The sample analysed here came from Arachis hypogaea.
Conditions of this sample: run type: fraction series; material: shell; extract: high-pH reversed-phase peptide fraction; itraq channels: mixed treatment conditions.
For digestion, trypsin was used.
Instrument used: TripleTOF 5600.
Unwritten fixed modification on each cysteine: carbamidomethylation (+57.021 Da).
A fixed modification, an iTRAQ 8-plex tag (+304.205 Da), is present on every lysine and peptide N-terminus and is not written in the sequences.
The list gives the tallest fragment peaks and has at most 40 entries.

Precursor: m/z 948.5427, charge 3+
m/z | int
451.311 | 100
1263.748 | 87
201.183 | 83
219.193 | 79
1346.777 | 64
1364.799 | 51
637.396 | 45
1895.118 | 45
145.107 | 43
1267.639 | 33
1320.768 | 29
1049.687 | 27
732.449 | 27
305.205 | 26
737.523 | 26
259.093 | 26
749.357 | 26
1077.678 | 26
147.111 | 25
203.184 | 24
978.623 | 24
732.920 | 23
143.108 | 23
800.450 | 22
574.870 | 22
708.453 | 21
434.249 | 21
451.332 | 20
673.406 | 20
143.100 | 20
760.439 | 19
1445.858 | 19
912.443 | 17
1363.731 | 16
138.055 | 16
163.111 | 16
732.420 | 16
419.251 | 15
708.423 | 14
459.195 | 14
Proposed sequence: KGPSVADTVIGEGNTTAWK
Confidence: firm, 99%
Other possibilities: nothing close
PTMs: only the fixed ones | Chemical formula: C105[13C]21H207N32[15N]3O38 | Theoretical neutral mass: 2842.5957 Da | Precursor error: +3.7 ppm | Matched intensity: 46% | Bonds covered: 11 of 18 | Precursor neutral mass: 2842.606 Da | Order not fixed by the main ion series: G2-S4, G11-T16
What each peak is:
451.311 → y(1)
637.396 → y(2)
708.423 → y(3)
1267.639 → y(9)
737.523 → b(1)
978.623 → b(4)
1077.678 → b(5)
574.870 → b(6)++
1263.748 → b(7)
1364.799 → b(8)
732.449 → b(9)++
1363.731 → y(10)-NH3
1346.777 → b(8)-H2O
1445.858 → b(9)-H2O
1049.687 → a(5)